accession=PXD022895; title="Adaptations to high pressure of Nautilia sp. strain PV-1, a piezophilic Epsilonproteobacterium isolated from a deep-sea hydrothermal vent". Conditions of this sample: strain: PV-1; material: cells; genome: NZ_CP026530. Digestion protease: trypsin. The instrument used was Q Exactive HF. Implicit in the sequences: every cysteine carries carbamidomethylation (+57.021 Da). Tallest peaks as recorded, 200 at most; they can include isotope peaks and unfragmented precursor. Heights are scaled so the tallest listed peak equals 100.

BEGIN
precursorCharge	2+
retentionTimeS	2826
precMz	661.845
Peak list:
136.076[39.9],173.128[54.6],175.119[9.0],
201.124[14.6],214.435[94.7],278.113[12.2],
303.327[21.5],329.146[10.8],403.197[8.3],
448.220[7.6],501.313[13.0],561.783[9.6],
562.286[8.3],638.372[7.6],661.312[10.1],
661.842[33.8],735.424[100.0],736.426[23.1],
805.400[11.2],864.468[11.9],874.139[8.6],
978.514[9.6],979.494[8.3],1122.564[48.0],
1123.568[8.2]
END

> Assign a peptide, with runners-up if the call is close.
1. SLGSNEPHNLVR | 99%

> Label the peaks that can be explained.
173.128 = a2 | 175.119 = y1 | 201.124 = b2 | 501.313 = y4 | 561.783 = y10++ | 562.286 = y10++ 13C | 638.372 = y5 | 661.842 = precursor++ | 735.424 = y6 | 736.426 = y6 13C | 864.468 = y7 | 978.514 = y8 | 1122.564 = y10 | 1123.568 = y10 13C

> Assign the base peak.
That's y6 at m/z 735.424, in other words the last 6 residues (PHNLVR), charge 1+.